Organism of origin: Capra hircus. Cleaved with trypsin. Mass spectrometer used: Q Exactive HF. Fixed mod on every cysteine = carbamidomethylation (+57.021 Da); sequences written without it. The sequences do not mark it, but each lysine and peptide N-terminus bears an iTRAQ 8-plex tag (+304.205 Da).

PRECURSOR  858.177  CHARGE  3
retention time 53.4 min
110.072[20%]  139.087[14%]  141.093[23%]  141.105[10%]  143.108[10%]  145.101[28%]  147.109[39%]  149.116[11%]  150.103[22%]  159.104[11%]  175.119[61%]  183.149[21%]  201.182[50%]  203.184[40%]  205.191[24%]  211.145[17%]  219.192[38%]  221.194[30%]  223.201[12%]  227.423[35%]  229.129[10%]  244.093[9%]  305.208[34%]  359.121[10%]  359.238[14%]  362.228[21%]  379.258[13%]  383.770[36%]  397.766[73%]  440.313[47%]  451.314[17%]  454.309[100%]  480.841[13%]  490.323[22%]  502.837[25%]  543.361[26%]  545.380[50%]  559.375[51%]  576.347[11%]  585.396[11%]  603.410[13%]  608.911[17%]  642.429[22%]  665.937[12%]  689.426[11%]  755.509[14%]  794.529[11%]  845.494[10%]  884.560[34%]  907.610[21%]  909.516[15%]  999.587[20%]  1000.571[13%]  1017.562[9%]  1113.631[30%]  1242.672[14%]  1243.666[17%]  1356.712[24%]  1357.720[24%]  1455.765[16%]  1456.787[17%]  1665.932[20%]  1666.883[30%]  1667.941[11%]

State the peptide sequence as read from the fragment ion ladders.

Precursor: m/z 858.177; charge: 3+; neutral mass: 2571.509 Da.

y series read C-terminus first; origin at water plus a proton (19.018):
y1 175.119: +156.101 = R
y3 359.238: +184.119 = a gap, perhaps A + L/I
y5 543.361: +184.123 = a gap, perhaps A + L/I
y6 642.429: +99.068 = V
y7 755.509: +113.080 = L/I
y8 884.560: +129.051 = E
y9 999.587: +115.027 = D
y10 1113.631: +114.044 = N
y11 1242.672: +129.041 = E
y12 1356.712: +114.040 = N
y13 1455.765: +99.053 = V
From the last y ion to the intact peptide (MH+): 1116.75 = unidentified residues

b series, reading in from the N-terminus, initial value a proton (1.007):
b1 362.228: +361.221 = G with the terminal +304.21
b2 794.529: +432.301 = K(+304.21)
b3 907.610: +113.081 = L/I

Given the precursor mass, the b ion at 907.610 and the y ion at 1455.765 break bonds that are 210.15 apart: a gap, perhaps L/I + P

From these steps alone: GKL(210.15 Da)VNENDELV(184.123 Da)(184.119 Da)R. Each L may be isoleucine.

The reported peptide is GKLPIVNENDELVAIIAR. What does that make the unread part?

210.15 = PI (calculated 210.137)
184.123 = AI (calculated 184.121)
184.119 = IA (calculated 184.121)
Total: 2571.521 Da calculated, 2571.509 Da from the precursor.

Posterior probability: 99%
Annotated peaks:
ion	m/z
y1	175.119
internal-LP-CO	183.149
internal-LP	211.145
y2-NH3	229.129
internal-NE	244.093
internal-END	359.121
y3	359.238
b1	362.228
b2^2	397.766
b3^2	454.309
b4^2	502.837
y5	543.361
b5^2	559.375
b6^2	608.911
y6	642.429
b7^2	665.937
y7	755.509
b2	794.529
y8	884.560
b3	907.610
b11^2	909.516
y9	999.587
y10	1113.631
y11	1242.672
y11 M+1	1243.666
y12	1356.712
y12 M+1	1357.720
y13	1455.765
y15	1665.932